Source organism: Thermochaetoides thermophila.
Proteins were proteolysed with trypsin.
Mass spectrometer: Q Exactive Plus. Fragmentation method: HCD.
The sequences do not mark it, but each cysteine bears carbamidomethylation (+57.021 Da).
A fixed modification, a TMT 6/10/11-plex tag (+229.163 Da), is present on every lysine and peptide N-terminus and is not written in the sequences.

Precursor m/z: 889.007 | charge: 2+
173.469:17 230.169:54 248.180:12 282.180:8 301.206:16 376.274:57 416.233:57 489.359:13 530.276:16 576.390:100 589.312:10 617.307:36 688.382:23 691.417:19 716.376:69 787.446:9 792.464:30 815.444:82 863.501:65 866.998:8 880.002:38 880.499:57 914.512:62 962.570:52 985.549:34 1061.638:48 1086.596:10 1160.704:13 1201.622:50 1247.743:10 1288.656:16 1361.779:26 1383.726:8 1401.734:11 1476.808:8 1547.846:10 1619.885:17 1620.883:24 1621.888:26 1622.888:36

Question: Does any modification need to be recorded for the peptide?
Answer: No reportable modification.

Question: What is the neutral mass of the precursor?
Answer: The expression (m/z − 1.00728) × 2 evaluates to 1775.999 Da.

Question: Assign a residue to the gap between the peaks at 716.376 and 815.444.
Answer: Gap 99.068: valine (V), residue mass 99.068.

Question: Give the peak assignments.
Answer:
y3: 576.390
b6: 815.444
b5: 716.376
y6: 863.501
b7: 914.512
y1: 376.274
prec-NH3^2: 880.499
b2: 416.233
tag ion: 230.169
y7: 962.570
b10: 1201.622
y8: 1061.638
prec-H2O^2: 880.002
b4: 617.307
b8: 985.549
y5: 792.464
y11: 1361.779
a5: 688.382
y4: 691.417
b1: 301.206
b11: 1288.656
b3: 530.276
y2: 489.359
y9: 1160.704
b12: 1401.734
y10: 1247.743
a4: 589.312
b9: 1086.596
a6: 787.446
y12: 1476.808
b12-H2O: 1383.726

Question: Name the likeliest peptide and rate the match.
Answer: ADNSVVVATDSIK (0.99)

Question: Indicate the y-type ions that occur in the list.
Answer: y1, y2, y3, y4, y5, y6, y7, y8, y9, y10, y11 and y12.